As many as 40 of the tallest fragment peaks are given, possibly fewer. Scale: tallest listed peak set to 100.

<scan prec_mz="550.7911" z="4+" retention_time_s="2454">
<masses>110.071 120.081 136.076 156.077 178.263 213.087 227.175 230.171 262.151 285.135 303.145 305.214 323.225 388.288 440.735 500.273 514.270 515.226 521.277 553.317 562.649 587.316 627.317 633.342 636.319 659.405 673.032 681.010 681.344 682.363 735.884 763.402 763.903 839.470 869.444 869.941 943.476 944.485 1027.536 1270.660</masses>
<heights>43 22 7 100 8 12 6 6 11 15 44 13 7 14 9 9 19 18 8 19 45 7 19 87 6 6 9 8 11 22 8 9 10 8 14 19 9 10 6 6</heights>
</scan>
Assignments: immonium H 110.071 | immonium F 120.081 | y1 156.077 | int(PD) 213.087 | y2-18 285.135 | y2 303.145 | intact tag 305.214 | b5^2 440.735 | b6^2 514.270 | y4 515.226 | b9^3 562.649 | y7^2 587.316 | b8^2 627.317 | b11^3 633.342 | int(PEK[TMTpro]) 659.405 | b12^3 682.363 | b6 1027.536
Ranked matches: {"[TMTpro]-RTGC[Carbamidomethyl]TFPEK[TMTpro]PDFH": "99%"}
Formula: C86[13C]14H152N22[15N]4O27S
Theoretical neutral mass: 2199.1392 Da
Measured neutral mass: 2199.135 Da
Order not fixed by the main ion series: R1-T5, P7-E8, P10-D11

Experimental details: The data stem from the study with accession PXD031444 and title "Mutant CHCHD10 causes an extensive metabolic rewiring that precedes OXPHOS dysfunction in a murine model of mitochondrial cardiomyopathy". Derived from Mus musculus. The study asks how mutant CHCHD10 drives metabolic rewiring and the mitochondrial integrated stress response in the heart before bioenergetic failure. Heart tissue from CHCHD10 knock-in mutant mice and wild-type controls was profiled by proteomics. Recorded for this sample: material: heart. Protease: trypsin. These are HCD spectra acquired on Orbitrap Fusion Lumos.